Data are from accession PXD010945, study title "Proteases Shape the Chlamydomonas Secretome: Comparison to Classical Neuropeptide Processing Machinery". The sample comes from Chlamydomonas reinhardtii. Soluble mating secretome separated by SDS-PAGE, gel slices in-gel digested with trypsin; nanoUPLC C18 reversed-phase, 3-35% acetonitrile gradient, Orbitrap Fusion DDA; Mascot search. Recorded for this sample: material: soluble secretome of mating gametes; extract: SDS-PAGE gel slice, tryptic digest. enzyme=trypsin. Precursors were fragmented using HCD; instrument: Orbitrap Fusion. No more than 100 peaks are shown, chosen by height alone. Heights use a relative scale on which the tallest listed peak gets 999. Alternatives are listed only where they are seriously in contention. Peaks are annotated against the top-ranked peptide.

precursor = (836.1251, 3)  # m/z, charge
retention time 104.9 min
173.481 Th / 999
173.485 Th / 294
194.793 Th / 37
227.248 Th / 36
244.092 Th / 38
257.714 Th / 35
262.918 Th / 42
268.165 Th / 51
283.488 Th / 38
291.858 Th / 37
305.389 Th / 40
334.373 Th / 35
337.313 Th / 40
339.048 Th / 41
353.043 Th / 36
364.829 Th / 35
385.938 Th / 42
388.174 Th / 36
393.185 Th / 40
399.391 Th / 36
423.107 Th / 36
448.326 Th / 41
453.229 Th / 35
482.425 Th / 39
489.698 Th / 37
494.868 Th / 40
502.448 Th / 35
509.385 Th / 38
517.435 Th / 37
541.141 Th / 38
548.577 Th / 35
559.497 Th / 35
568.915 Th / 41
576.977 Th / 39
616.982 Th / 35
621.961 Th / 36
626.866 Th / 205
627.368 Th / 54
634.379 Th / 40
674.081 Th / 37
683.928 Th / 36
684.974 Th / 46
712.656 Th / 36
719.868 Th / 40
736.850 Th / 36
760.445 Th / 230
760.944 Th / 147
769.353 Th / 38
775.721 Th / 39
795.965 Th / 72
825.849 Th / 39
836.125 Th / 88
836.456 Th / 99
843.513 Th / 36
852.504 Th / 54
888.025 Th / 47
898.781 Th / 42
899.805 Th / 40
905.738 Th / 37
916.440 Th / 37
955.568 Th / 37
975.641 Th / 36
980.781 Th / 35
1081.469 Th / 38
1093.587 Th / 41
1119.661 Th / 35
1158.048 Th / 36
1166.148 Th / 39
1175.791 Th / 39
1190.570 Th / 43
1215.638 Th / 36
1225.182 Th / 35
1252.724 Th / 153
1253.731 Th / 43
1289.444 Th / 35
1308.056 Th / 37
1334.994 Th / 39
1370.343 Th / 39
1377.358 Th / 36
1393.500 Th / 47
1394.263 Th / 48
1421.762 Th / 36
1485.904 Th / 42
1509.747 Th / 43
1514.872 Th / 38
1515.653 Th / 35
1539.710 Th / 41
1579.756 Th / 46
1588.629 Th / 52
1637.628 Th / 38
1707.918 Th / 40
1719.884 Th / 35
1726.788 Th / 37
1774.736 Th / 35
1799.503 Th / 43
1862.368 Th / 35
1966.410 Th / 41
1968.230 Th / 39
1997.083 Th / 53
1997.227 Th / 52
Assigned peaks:
y6 634.38
y12 1252.72
y12++ 626.87
y15++ 760.45
y16++ 795.97
y17++ 852.50
y18++ 888.03
b8 916.44
precursor+++ 836.13
y12++ M+1 627.37
y15++ M+1 760.94
precursor+++ M+1 836.46
y12 M+1 1253.73
Sequence: LVDQM[+15.9949]EALAPAVPSLLHASSLTVK
Assignment confidence: fairly high, 90%
Close rivals: none close
Elemental formula: C111H188N28O35S | Explained intensity: 22% | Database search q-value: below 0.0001 | Source protein: UTP--glucose-1-phosphate uridylyltransferase (CHLRE_04g229700v5, A8ITF3) | Organism: Chlamydomonas reinhardtii | Observed mass: 2505.353 Da